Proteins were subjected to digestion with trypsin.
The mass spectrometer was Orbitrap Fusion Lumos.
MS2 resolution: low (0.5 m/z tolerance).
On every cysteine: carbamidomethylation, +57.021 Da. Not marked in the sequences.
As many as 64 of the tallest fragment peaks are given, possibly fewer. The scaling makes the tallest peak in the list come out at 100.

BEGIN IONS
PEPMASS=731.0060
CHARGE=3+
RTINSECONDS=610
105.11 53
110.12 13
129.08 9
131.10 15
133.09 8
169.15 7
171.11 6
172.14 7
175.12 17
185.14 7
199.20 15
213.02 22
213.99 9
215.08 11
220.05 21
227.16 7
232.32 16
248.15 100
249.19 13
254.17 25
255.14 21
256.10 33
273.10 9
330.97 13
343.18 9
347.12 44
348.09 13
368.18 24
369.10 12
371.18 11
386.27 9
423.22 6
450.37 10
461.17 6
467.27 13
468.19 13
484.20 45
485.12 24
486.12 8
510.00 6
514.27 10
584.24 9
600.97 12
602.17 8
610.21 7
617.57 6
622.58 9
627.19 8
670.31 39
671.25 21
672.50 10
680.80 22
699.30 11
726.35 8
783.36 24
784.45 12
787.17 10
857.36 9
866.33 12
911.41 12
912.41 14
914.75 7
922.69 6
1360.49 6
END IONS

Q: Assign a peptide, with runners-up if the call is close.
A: SCVNGTLVCSTTQLWHGDR 0.99

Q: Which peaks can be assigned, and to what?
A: immonium H at 110.12 | y1+ at 175.12 | a2+ at 220.05 | b2+ at 248.15 | y2-NH3+ at 273.10 | y3+ or b3+ at 347.12 | b4+ at 461.17 | y4-NH3+ at 467.27 | y4+ at 484.20 | y10++ at 600.97 | y5+ at 670.31 | y5+ iso1 at 671.25 | y11++ at 680.80 | y6+ at 783.36 | y6+ iso1 at 784.45 | y13++ at 787.17 | y15++ at 866.33 | y7+ at 911.41 | y11+ at 1360.49

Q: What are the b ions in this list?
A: b2 and b4.